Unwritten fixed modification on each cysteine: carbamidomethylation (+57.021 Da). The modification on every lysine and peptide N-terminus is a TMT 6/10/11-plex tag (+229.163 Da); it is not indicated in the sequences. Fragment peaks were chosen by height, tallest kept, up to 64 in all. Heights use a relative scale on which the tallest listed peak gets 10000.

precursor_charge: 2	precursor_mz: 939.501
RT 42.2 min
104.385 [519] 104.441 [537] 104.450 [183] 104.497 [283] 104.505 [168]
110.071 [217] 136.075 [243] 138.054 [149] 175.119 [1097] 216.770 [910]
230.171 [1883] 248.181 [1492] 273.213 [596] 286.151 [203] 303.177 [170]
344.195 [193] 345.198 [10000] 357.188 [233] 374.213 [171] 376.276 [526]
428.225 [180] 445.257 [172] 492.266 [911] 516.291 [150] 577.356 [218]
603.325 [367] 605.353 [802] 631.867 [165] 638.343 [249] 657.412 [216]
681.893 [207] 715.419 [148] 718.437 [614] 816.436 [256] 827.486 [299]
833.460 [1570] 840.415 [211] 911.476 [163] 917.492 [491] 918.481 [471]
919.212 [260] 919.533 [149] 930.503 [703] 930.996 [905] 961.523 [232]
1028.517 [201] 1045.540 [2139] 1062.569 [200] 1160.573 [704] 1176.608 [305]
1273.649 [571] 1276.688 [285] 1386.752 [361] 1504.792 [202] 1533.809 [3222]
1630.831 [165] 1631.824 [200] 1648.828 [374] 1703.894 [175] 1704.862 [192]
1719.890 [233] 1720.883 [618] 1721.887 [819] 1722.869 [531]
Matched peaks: y1 at 175.119, tag ion at 230.171, y2-NH3 at 286.151, y2 at 303.177, b1 at 345.198, y3-NH3 at 357.188, y3 at 374.213, y4-NH3 at 428.225, y4 at 445.257, b2 at 492.266, y5 at 516.291, a3 at 577.356, y6 at 603.325, b3 at 605.353, b4 at 718.437, y8 at 816.436, b5 at 833.460, y9 at 917.492, p-H2O++ at 930.503, p-NH3++ at 930.996, b6 at 961.523, y10-NH3 at 1028.517, y10 at 1045.540, b7 at 1062.569, y11 at 1160.573, b8 at 1176.608, y12 at 1273.649, y13 at 1386.752, b12 at 1504.792, y14 at 1533.809, b14 at 1703.894
Suggested sequence: N[Deamidated]FILDQTNVSAAAQR
Confidence: secure, 99%
Mods: deamidation on N1; Theoretical neutral mass: 1876.9846 Da; Intensity explained: 71%; Bond coverage: 14 of 14; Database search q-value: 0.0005; Observed mass: 1876.987 Da; Order taken from the database: none

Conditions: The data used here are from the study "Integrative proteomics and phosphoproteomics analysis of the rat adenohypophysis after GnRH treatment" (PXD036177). Taxonomy: Rattus norvegicus. The sample: material: adenohypophysis; multiplexed conditions: negative control and GnRH (gonadorelin) treated. The digesting enzyme was trypsin. Instrument used: Q Exactive HF. Fragmentation used: HCD.